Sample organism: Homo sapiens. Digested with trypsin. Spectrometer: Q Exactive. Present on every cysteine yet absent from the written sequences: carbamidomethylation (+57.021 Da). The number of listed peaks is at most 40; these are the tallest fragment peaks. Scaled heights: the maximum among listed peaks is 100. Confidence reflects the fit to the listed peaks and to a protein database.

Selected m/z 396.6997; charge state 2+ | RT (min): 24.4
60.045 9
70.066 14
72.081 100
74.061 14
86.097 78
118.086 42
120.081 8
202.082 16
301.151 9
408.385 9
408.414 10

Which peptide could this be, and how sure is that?
  SNVCTLV [90%]

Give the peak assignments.
118.086: y1 +V
202.082: b2 +SN
301.151: b3 +V
60.045: a1
72.081: imm. V
74.061: imm. T
86.097: imm. L/I

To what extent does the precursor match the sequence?
Taking 396.6996 as the calculated m/z, the error equals +0.1 ppm.

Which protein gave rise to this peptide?
Neutrophil elastase (ELANE, P08246), residues 184 to 190.

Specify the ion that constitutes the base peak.
m/z 72.081 is labelled imm. V, which refers to the immonium ion of valine.